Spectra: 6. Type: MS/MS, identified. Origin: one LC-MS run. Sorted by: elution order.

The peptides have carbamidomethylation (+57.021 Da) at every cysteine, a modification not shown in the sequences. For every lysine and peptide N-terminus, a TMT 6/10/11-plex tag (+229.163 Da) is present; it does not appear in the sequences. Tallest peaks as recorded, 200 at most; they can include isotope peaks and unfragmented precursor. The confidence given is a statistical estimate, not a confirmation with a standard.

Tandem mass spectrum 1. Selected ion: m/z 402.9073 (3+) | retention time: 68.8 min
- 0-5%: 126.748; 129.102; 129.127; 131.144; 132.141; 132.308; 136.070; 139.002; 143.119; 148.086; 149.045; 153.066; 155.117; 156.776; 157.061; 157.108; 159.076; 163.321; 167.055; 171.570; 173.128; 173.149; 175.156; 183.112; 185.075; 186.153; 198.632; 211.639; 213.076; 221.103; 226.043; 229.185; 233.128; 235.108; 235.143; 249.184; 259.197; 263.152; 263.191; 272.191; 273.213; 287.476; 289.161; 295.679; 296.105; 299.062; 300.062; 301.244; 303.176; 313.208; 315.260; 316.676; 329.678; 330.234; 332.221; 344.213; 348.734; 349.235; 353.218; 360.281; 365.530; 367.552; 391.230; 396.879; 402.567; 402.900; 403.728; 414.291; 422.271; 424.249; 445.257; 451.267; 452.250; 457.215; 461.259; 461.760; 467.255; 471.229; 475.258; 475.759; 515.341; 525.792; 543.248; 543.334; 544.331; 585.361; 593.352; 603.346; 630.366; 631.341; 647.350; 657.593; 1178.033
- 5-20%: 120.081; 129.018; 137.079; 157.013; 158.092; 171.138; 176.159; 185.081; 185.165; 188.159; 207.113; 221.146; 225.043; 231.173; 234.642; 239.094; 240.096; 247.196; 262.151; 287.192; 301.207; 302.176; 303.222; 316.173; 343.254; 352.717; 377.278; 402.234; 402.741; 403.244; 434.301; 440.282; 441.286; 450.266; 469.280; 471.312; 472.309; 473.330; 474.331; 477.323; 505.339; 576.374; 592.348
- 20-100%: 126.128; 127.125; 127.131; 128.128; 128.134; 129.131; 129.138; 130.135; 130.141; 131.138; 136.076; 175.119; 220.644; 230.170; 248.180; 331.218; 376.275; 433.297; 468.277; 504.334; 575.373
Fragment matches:
376.275: y1
433.297: y2
504.334: y3
575.373: y4
331.218: b1
468.277: b2
234.642: b2(2+)
631.341: b3
316.173: b3(2+)
450.266: b2-H2O
303.222: a1
440.282: a2
603.346: a3
207.113: int. YA-CO
235.108: int. YA
136.076: Y immonium
230.170: whole tag
126.128: reporter ion
127.125: reporter ion
127.131: reporter ion
128.128: reporter ion
128.134: reporter ion
129.127: reporter ion
129.131: reporter ion
129.138: reporter ion
130.135: reporter ion
130.141: reporter ion
131.138: reporter ion
131.144: reporter ion
132.141: reporter ion iso1
137.079: Y immonium iso1
231.173: whole tag iso1
235.143: b2(2+) iso1
316.676: b3(2+) iso1
332.221: b1 iso1
377.278: y1 iso1
434.301: y2 iso1
441.286: a2 iso1
451.267: b2-H2O iso1
469.280: b2 iso1
505.339: y3 iso1
576.374: y4 iso1
Call: THYAAGK picked at isotope +1
Probability correct: 98%
Theoretical neutral mass: 1204.6970 Da | Explained intensity: 62% | Protein: Dehydrogenase/reductase SDR family member 9 (DHRS9, Q9BPW9) | Residues whose order the peaks leave open: none

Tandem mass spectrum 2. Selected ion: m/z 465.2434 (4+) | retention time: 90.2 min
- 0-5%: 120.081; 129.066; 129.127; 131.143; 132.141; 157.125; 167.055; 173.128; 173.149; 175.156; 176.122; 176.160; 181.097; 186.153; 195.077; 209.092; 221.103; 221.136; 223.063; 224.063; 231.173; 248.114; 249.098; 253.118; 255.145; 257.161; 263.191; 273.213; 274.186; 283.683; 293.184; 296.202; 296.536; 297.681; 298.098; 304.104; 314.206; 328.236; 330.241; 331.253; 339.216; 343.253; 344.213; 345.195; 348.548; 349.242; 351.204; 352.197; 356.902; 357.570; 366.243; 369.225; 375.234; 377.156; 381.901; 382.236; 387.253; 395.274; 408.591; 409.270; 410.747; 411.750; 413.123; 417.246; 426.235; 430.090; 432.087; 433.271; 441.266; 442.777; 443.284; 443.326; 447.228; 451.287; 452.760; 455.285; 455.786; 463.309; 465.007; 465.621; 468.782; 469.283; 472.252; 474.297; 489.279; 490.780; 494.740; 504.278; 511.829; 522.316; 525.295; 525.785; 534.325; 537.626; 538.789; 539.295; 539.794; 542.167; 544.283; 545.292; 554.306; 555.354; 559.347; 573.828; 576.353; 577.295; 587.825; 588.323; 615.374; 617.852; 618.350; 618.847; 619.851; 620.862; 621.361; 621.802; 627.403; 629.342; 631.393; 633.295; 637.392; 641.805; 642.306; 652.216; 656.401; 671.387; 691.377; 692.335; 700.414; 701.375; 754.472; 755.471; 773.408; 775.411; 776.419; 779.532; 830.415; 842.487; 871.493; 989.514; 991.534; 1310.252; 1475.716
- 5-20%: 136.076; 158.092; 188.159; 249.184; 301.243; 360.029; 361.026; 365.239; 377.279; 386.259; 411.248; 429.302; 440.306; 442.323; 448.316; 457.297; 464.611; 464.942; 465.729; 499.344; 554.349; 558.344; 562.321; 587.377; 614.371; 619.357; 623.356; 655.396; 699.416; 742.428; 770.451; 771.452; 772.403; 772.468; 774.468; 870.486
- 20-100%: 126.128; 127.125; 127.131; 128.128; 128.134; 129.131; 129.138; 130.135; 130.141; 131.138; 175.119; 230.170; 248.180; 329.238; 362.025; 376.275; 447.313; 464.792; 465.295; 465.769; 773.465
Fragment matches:
376.275: y1
447.313: y2
576.353: y3
691.377: y4
494.740: y6(2+)
329.238: b1
442.323: b2
499.344: b3
614.371: b4
742.428: b5
870.486: b6
504.278: b7(2+)
641.805: b9(2+)
429.302: y2-H2O
558.344: y3-H2O
633.295: b9-NH3(2+)
301.243: a1
413.123: int. HCD
542.167: int. HCDE
230.170: whole tag
126.128: reporter ion
127.125: reporter ion
127.131: reporter ion
128.128: reporter ion
128.134: reporter ion
129.127: reporter ion
129.131: reporter ion
129.138: reporter ion
130.135: reporter ion
130.141: reporter ion
131.138: reporter ion
131.143: reporter ion
132.141: reporter ion iso1
231.173: whole tag iso1
330.241: b1 iso1
377.279: y1 iso1
443.326: b2 iso1
448.316: y2 iso1
559.347: y3-H2O iso1
615.374: b4 iso1
642.306: b9(2+) iso1
871.493: b6 iso1
Call: VLGDQQHCDEAK
Probability correct: 99%
Theoretical neutral mass: 1856.9456 Da | Explained intensity: 44% | Protein: Large ribosomal subunit protein uL1 (RPL10A, P62906) | Residues whose order the peaks leave open: none

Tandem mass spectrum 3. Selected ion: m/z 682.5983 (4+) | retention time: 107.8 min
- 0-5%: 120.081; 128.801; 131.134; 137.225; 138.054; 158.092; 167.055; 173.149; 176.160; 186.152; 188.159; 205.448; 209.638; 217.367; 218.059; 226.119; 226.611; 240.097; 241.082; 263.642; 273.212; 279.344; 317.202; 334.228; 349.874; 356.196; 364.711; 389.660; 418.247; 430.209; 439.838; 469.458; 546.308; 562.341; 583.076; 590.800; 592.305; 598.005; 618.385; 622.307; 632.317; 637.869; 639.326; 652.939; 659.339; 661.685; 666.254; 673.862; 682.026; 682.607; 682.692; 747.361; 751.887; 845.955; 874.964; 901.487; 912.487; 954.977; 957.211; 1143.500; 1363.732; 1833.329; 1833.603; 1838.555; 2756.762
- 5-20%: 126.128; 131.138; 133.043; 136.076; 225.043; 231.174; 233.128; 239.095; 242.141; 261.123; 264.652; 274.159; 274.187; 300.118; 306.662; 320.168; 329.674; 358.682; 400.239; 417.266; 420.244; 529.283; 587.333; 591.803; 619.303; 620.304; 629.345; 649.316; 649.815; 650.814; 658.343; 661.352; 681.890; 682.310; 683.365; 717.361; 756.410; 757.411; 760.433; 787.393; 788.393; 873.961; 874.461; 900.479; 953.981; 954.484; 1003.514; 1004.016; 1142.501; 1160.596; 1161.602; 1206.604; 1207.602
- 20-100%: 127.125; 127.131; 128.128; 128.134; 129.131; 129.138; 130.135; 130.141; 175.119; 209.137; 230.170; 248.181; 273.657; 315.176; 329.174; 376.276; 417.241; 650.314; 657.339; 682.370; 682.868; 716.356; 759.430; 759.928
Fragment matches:
175.119: y1
417.241: y3
619.303: y5
716.356: y6
358.682: y6(2+)
787.393: y7
900.479: y8
1160.596: y10
759.430: y11(2+)
873.961: y14(2+)
953.981: y15(2+)
1003.514: y16(2+)
317.202: b1
158.092: y1-NH3
400.239: b2-CH4SO
529.283: b3-CH4SO
657.339: b4-CH4SO
756.410: b5-CH4SO
300.118: int. PSD
587.333: int. GGDK
133.043: C(cam) immonium
136.076: Y immonium
230.170: whole tag
126.128: reporter ion
127.125: reporter ion
127.131: reporter ion
128.128: reporter ion
128.134: reporter ion
129.131: reporter ion
129.138: reporter ion
130.135: reporter ion
130.141: reporter ion
131.134: reporter ion
131.138: reporter ion
231.174: whole tag iso1
418.247: y3 iso1
620.304: y5 iso1
658.343: b4-CH4SO iso1
717.361: y6 iso1
757.411: b5-CH4SO iso1
759.928: y11(2+) iso1
760.433: y11(2+) iso2
788.393: y7 iso1
874.461: y14(2+) iso1
874.964: y14(2+) iso2
901.487: y8 iso1
954.484: y15(2+) iso1
954.977: y15(2+) iso2
1004.016: y16(2+) iso1
1161.602: y10 iso1
Call: SM[Oxidation]EQVCGGDKPYIAPSDLER picked at isotope +1
Probability correct: 90%
Theoretical neutral mass: 2725.3457 Da | Explained intensity: 49% | Protein: Atlastin-2 (ATL2, Q8NHH9) | Residues whose order the peaks leave open: M2-Q4, G7-D9, P11-Y12, S16-D17, L18-E19

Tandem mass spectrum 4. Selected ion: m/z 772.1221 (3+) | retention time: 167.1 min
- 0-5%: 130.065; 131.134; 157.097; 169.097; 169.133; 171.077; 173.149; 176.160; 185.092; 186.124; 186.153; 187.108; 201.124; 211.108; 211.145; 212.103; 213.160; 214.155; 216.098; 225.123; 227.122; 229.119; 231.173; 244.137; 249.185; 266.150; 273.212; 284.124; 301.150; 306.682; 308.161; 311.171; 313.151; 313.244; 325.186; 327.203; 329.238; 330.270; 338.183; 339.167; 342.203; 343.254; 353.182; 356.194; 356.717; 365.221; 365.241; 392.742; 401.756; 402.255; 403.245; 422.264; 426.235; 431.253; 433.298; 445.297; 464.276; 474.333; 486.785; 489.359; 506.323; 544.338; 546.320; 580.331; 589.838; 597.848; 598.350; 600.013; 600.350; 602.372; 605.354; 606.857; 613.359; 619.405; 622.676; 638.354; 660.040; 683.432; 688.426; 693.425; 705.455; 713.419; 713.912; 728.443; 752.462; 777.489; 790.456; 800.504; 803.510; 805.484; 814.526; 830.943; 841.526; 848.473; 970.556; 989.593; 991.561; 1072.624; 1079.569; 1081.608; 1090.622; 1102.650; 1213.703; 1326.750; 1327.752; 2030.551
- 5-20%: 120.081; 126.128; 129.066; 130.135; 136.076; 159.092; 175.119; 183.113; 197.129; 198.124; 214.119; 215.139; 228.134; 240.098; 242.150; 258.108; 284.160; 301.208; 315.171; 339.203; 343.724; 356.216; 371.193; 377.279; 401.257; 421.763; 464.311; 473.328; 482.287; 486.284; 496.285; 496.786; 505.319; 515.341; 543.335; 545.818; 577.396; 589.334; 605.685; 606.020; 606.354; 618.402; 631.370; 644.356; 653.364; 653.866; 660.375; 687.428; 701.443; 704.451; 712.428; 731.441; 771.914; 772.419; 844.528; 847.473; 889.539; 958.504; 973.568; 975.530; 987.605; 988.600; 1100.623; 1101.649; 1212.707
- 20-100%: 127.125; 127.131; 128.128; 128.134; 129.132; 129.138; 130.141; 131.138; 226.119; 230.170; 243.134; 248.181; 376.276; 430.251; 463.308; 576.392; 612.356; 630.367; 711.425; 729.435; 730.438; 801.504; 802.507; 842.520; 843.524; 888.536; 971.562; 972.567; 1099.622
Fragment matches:
376.276: y1
463.308: y2
576.392: y3
704.451: y4
801.504: y5
401.257: y5(2+)
888.536: y6
987.605: y7
1101.649: y8
301.208: b1
430.251: b2
543.335: b3
630.367: b4
729.435: b5
842.520: b6
971.562: b7
1099.622: b8
1212.707: b9
1326.750: b10
445.297: y2-H2O
687.428: y4-NH3
343.724: y4-H2O(2+)
392.742: y5-NH3(2+)
612.356: b4-H2O
711.425: b5-H2O
1081.608: b8-H2O
273.212: a1
515.341: a3
602.372: a4
701.443: a5
814.526: a6
157.097: int. SP-CO
169.097: int. SV-H2O
183.113: int. LS-H2O
185.092: int. SP
186.124: int. NV-CO
187.108: int. SV
198.124: int. PQ-CO
201.124: int. LS
213.160: int. VL
214.119: int. NV
214.155: int. QL-CO
215.139: int. EL-CO
225.123: int. EL-H2O
226.119: int. PQ
228.134: int. LN
240.098: int. EQ-H2O
242.150: int. QL
243.134: int. EL
258.108: int. EQ
266.150: int. VSP-H2O
284.160: int. VSP
301.150: int. NVS
313.151: int. SPQ
327.203: int. LNV
339.203: int. PQI
342.203: int. VLE
353.182: int. LEQ-H2O
356.194: int. QLN
371.193: int. LEQ
426.235: int. SPQI
230.170: whole tag
126.128: reporter ion
127.125: reporter ion
127.131: reporter ion
128.128: reporter ion
128.134: reporter ion
129.132: reporter ion
129.138: reporter ion
130.135: reporter ion
130.141: reporter ion
131.134: reporter ion
131.138: reporter ion
227.122: int. PQ iso1
231.173: whole tag iso1
244.137: int. EL iso1
377.279: y1 iso1
401.756: y5(2+) iso1
402.255: y5(2+) iso2
431.253: b2 iso1
464.311: y2 iso1
544.338: b3 iso1
577.396: y3 iso1
613.359: b4-H2O iso1
631.370: b4 iso1
688.426: y4-NH3 iso1
705.455: y4 iso1
712.428: b5-H2O iso1
730.438: b5 iso1
731.441: b5 iso2
802.507: y5 iso1
803.510: y5 iso2
843.524: b6 iso1
844.528: b6 iso2
889.539: y6 iso1
972.567: b7 iso1
973.568: b7 iso2
988.600: y7 iso1
1100.623: b8 iso1
1102.650: y8 iso1
1213.703: b9 iso1
1327.752: b10 iso1
Call: AELSVLEQLNVSPQISK picked at isotope +1
Probability correct: 99%
Theoretical neutral mass: 2312.3357 Da | Explained intensity: 76% | Protein: tRNA (guanine(37)-N(1))-methyltransferase (TRMT5, Q32P41) | Residues whose order the peaks leave open: none

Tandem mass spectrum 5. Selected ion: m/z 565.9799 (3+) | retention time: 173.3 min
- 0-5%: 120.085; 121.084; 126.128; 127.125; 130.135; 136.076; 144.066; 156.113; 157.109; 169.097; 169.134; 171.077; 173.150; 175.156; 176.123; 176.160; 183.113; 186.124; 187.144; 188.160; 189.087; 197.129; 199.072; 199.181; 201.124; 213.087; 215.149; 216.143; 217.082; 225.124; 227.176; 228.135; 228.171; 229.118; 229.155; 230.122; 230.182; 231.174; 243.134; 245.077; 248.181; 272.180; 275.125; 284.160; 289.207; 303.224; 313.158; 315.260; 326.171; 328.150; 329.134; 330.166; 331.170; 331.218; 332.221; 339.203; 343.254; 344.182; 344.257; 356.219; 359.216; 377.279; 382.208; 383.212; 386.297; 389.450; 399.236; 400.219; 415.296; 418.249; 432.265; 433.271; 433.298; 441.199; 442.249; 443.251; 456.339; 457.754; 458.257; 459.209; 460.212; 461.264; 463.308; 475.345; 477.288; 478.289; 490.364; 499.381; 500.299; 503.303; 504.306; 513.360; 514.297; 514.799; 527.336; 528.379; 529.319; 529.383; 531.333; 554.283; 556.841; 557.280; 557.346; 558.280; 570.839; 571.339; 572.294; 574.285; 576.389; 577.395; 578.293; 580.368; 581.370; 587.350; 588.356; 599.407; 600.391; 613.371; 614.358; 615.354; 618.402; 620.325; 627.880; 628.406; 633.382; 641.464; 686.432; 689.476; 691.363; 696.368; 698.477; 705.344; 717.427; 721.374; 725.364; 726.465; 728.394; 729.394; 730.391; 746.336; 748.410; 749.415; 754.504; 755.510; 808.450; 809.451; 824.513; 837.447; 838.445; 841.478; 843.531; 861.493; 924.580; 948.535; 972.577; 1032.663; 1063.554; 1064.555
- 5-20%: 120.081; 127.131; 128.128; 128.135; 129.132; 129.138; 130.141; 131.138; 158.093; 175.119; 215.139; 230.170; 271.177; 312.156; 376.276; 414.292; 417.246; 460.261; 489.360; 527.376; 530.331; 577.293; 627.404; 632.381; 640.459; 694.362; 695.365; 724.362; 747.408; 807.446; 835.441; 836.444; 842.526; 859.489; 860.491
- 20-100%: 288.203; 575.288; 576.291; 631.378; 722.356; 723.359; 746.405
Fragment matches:
175.119: y1
288.203: y2
417.246: y3
530.331: y4
631.378: y5
746.405: y6
859.489: y7
972.577: y8
331.218: b1
460.261: b2
575.288: b3
722.356: b4
835.441: b5
1063.554: b7
157.109: y1-H2O
158.093: y1-NH3
271.177: y2-NH3
399.236: y3-H2O
400.219: y3-NH3
613.371: y5-H2O
728.394: y6-H2O
841.478: y7-H2O
442.249: b2-H2O
557.280: b3-H2O
303.224: a1
432.265: a2
694.362: a4
807.446: a5
187.144: int. TL-CO
189.087: int. DT-CO
197.129: int. TL-H2O
199.072: int. DT-H2O
199.181: int. II-CO
201.124: int. ID-CO
215.139: int. TL
217.082: int. DT
225.124: int. LE-H2O
227.176: int. II
229.118: int. ID
243.134: int. LE
245.077: int. ED
312.156: int. IDT-H2O
326.171: int. TLE-H2O
330.166: int. IDT
344.182: int. TLE
356.219: int. LEL
443.251: int. IIDT
459.209: int. DTLE
120.081: F immonium
230.170: whole tag
126.128: reporter ion
127.125: reporter ion
127.131: reporter ion
128.128: reporter ion
128.135: reporter ion
129.132: reporter ion
129.138: reporter ion
130.135: reporter ion
130.141: reporter ion
131.138: reporter ion
121.084: F immonium iso1
176.123: y1 iso1
216.143: int. TL iso1
230.122: int. ID iso1
231.174: whole tag iso1
272.180: y2-NH3 iso1
289.207: y2 iso1
313.158: int. IDT-H2O iso1
331.170: int. IDT iso1
332.221: b1 iso1
418.249: y3 iso1
433.271: a2 iso1
460.212: int. DTLE iso1
461.264: b2 iso1
531.333: y4 iso1
558.280: b3-H2O iso1
576.291: b3 iso1
577.293: b3 iso2
578.293: b3 iso3
632.381: y5 iso1
633.382: y5 iso2
695.365: a4 iso1
696.368: a4 iso2
723.359: b4 iso1
724.362: b4 iso2
725.364: b4 iso3
729.394: y6-H2O iso1
730.391: y6-H2O iso2
747.408: y6 iso1
748.410: y6 iso2
749.415: y6 iso3
808.450: a5 iso1
809.451: a5 iso2
836.444: b5 iso1
837.447: b5 iso2
838.445: b5 iso3
860.491: y7 iso1
861.493: y7 iso2
1064.555: b7 iso1
Call: TEDFIIDTLELR picked at isotope +2
Probability correct: 99%
Theoretical neutral mass: 1692.9137 Da | Explained intensity: 77% | Protein: Exosome complex component 10 (EXOSC10, Q01780) | Residues whose order the peaks leave open: none

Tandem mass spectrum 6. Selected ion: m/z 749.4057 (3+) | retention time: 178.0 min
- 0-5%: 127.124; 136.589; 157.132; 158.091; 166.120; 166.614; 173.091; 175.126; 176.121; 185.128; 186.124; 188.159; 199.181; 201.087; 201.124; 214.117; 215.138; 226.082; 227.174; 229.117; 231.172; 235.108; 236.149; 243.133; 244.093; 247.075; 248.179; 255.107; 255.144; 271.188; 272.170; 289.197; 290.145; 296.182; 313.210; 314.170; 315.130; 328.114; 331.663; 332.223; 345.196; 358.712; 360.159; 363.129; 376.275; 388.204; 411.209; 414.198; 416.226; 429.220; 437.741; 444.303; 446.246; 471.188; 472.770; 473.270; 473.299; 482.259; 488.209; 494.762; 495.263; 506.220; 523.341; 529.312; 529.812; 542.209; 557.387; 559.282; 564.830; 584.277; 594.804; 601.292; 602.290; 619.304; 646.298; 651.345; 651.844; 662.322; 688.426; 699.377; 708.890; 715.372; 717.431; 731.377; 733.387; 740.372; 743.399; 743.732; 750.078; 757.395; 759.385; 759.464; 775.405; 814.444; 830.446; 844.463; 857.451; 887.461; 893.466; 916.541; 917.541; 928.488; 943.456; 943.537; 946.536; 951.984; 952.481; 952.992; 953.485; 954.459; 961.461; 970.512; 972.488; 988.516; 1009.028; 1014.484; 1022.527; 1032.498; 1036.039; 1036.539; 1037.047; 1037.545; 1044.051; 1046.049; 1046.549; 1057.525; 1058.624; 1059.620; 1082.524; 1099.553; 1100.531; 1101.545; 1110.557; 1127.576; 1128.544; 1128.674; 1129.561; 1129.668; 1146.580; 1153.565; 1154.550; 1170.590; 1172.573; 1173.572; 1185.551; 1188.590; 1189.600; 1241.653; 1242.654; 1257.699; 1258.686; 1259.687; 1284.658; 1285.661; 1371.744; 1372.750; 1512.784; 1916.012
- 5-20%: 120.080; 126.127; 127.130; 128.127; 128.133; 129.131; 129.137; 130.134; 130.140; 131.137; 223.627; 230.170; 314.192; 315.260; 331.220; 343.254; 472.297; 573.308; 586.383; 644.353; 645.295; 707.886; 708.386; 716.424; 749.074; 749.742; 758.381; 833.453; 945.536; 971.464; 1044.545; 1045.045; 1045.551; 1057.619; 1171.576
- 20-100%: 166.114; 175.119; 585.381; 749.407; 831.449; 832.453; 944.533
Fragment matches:
175.119: y1
331.220: y2
166.114: y2(2+)
446.246: y3
223.627: y3(2+)
662.322: y5
331.663: y5(2+)
775.405: y6
388.204: y6(2+)
437.741: y7(2+)
988.516: y8
494.762: y8(2+)
559.282: y9(2+)
1188.590: y10
594.804: y10(2+)
651.345: y11(2+)
707.886: y12(2+)
887.461: y15(2+)
951.984: y16(2+)
343.254: b1
472.297: b2
585.381: b3
716.424: b4
831.449: b5
944.533: b6
1057.619: b7
1257.699: b9
1371.744: b10
158.091: y1-NH3
313.210: y2-H2O
314.192: y2-NH3
429.220: y3-NH3
645.295: y5-NH3
757.395: y6-H2O
758.381: y6-NH3
857.451: y7-NH3
970.512: y8-H2O
1099.553: y9-H2O
1100.531: y9-NH3
1170.590: y10-H2O
1171.576: y10-NH3
1284.658: y11-NH3
699.377: y12-NH3(2+)
315.260: a1
444.303: a2
557.387: a3
688.426: a4
916.541: a6
743.399: parent-NH3(3+)
749.074: parent(3+)
157.132: int. IA-CO
173.091: int. AE-CO
185.128: int. IA
186.124: int. NV-CO
199.181: int. II-CO
201.087: int. AE
201.124: int. LS
214.117: int. NV
215.138: int. EL-CO
226.082: int. EN-H2O
227.174: int. II
229.117: int. DI
243.133: int. EL
244.093: int. EN
247.075: int. MD
314.170: int. IAE
315.130: int. AEN
360.159: int. LMD
414.198: int. AENV
488.209: int. SEDR
230.170: whole tag
126.127: reporter ion
127.124: reporter ion
127.130: reporter ion
128.127: reporter ion
128.133: reporter ion
129.131: reporter ion
129.137: reporter ion
130.134: reporter ion
130.140: reporter ion
131.137: reporter ion
166.614: y2(2+) iso1
176.121: y1 iso1
231.172: whole tag iso1
332.223: y2 iso1
473.299: b2 iso1
495.263: y8(2+) iso1
586.383: b3 iso1
646.298: y5-NH3 iso1
651.844: y11(2+) iso1
708.386: y12(2+) iso1
708.890: y12(2+) iso2
717.431: b4 iso1
743.732: parent-NH3(3+) iso1
749.407: parent(3+) iso1
749.742: parent(3+) iso2
750.078: parent(3+) iso3
759.385: y6-NH3 iso1
832.453: b5 iso1
833.453: b5 iso2
917.541: a6 iso1
945.536: b6 iso1
946.536: b6 iso2
952.481: y16(2+) iso1
1058.624: b7 iso1
1059.620: b7 iso2
1172.573: y10-NH3 iso1
1173.572: y10-NH3 iso2
1189.600: y10 iso1
1285.661: y11-NH3 iso1
1372.750: b10 iso1
Call: LELMDIIAENVLSEDRR picked at isotope +1
Probability correct: 99%
Theoretical neutral mass: 2244.1987 Da | Explained intensity: 78% | Protein: Vacuolar protein sorting-associated protein 33A (VPS33A, Q96AX1) | Residues whose order the peaks leave open: S13-E14

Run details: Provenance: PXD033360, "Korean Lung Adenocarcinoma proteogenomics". Sample: Homo sapiens. Sample details: material: lung tissue; clinical group: never-smoker lung adenocarcinoma without EGFR or ALK alteration; extract: tryptic peptides, high-pH reversed-phase fraction, global proteome; fraction: 4. The digestion used trypsin. Run on Q Exactive, fragmented with HCD.